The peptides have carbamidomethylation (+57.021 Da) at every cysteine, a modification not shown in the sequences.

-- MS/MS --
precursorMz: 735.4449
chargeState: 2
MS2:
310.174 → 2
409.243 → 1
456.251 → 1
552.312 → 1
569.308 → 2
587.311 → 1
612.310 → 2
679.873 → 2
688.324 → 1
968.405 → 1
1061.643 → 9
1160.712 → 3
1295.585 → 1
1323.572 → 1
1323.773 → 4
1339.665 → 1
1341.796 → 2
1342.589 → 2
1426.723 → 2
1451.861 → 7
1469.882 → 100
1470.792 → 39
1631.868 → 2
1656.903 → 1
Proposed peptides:
1) KPLRLPLQDVYK 85%
Modified residues: none
Monoisotopic mass: 1468.8766 Da
Precursor mass error: -0.9 ppm
Share of listed intensity explained: 64%
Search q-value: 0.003
Observed mass: 1468.875 Da
Peak labels: {"310.17": "y2", "409.24": "y3", "1341.80": "y11", "1061.64": "b9", "1160.71": "b10", "1323.77": "b11", "1469.88": "parent"}

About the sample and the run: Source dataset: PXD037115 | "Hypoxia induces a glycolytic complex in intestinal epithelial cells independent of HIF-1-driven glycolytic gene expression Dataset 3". The sample was taken from Homo sapiens. Sample conditions: strain: Caco-2; material: cells. Proteins were cut into peptides with trypsin. Source instrument: Q Exactive. Processing: isotope clusters collapsed and converted to charge 1; other peaks left as measured.